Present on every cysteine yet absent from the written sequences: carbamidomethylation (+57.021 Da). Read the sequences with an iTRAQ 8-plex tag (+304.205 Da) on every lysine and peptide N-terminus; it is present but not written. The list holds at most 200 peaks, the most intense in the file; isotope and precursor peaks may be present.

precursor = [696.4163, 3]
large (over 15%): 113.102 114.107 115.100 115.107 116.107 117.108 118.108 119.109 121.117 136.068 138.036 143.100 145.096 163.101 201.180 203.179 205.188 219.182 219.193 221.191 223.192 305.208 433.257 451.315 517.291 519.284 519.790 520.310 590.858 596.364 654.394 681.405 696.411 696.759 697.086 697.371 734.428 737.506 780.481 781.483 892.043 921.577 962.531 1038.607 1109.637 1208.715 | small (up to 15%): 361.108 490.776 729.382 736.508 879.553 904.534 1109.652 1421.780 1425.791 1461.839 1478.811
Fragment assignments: 113.10 = reporter | 114.11 = reporter | 115.11 = reporter | 116.11 = reporter | 117.11 = reporter | 118.11 = reporter | 119.11 = reporter | 121.12 = reporter | 451.32 = y1 | 654.39 = b7 2+ | 681.41 = y3 | 737.51 = b1 | 780.48 = y4 | 879.55 = y5 | 1038.61 = b4 | 1109.64 = b5 | 1208.72 = b6
First choice: KEGDAVVVTEK
ID confidence: 99%
PTMs: only the fixed ones | Molecular formula: C71[13C]21H159N22[15N]3O28 | Matched intensity: 37% | Bond coverage: 7 of 10 | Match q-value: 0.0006 | Order not fixed by the main ion series: E2-D4, T9-E10

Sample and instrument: Sample organism: Arachis hypogaea. Sample details: run type: fraction series; material: shell; extract: high-pH reversed-phase peptide fraction; itraq channels: mixed treatment conditions. enzyme=trypsin. Source instrument: TripleTOF 5600.